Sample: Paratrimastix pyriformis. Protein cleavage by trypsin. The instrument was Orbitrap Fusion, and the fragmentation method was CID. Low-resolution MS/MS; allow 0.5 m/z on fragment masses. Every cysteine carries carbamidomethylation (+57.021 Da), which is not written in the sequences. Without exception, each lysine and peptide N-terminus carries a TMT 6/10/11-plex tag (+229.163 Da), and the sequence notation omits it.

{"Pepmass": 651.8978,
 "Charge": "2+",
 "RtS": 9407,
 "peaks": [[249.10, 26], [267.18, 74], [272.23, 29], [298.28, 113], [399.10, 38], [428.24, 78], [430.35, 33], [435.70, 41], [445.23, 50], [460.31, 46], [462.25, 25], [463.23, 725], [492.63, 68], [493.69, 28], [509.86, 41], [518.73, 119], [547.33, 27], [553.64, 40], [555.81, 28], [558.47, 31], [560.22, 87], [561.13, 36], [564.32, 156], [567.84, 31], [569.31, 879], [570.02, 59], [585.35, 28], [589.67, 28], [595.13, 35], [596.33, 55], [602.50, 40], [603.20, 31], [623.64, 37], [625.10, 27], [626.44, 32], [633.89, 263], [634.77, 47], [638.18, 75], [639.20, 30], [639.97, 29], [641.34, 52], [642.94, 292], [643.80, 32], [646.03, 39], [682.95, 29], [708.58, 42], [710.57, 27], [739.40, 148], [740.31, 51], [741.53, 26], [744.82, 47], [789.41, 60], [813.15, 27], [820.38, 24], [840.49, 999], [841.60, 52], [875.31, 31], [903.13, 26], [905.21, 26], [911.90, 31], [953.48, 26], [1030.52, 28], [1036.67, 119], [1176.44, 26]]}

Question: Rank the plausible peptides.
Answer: VVPTLTPVTF
Assignment confidence: 99%
Could also be: none in contention

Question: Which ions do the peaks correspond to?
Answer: 249.10 = y2-18 | 267.18 = y2 | 428.24 = b2 | 445.23 = y4-18 | 463.23 = y4 | 564.32 = y5 | 626.44 = b4 | 642.94 = prec-18(2+) | 739.40 = b5 | 740.31 = b5 iso1 | 840.49 = b6 | 841.60 = b6 iso1 | 1036.67 = b8

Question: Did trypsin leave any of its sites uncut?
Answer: No missed sites.

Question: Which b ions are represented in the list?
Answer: b2, b4, b5, b6 and b8.

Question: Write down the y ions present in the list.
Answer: y2, y4 and y5.

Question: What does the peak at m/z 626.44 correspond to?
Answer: That's b4 at m/z 626.44, in other words the first 4 residues (VVPT), charge 1+.